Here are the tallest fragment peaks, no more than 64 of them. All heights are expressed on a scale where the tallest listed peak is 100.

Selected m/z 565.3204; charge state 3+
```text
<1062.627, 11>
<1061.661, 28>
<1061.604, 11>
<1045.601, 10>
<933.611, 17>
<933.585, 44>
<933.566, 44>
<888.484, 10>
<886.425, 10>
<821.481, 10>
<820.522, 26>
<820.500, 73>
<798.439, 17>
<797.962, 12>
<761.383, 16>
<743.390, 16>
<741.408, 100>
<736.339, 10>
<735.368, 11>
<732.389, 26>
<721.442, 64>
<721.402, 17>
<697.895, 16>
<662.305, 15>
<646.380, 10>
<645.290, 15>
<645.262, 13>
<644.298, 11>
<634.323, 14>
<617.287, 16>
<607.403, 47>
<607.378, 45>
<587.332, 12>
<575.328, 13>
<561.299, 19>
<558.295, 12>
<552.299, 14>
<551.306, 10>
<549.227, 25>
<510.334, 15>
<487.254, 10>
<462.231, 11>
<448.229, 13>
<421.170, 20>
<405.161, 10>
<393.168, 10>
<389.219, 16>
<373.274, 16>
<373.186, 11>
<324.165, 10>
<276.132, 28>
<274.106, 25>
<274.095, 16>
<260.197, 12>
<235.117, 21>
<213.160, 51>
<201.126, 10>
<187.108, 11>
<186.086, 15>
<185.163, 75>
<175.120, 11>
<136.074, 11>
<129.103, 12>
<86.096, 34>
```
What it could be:
#1 VLSGEFQIVNPHLLK (0.99)
PTMs: none; Chemical formula: C79H128N20O21; Calculated mass: 1692.9563 Da; Precursor mass error: -10.0 ppm; Matched intensity: 55%; Protein: Ribonucleoside-diphosphate reductase large subunit (RRM1, P23921); Neutral mass: 1692.939 Da; Order not shown by the fragments: G4-F6, L14-K15
Identified fragments: {"260.197": "y(2)", "373.274": "y(3)", "510.334": "y(4)", "607.403": "y(5)", "721.442": "y(6)", "820.500": "y(7)", "933.585": "y(8)", "1061.661": "y(9)", "697.895": "y(12)++", "741.408": "y(13)++", "797.962": "y(14)++", "213.160": "b(2)", "761.383": "b(7)", "129.103": "y(1)-H2O", "732.389": "y(13)-H2O++", "185.163": "a(2)", "201.126": "int(LS)", "235.117": "int(PH)", "276.132": "int(FQ)", "389.219": "int(FQI)", "421.170": "int(SGEF)", "448.229": "int(VNPH)", "86.096": "Imm-L/I"}

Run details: Organism(s): Homo sapiens. Sample details: strain: 201B7 induced pluripotent stem cell line (passage 32); material: cell lysate tryptic digest. Proteins were proteolysed with trypsin. These spectra were measured on TripleTOF 5600.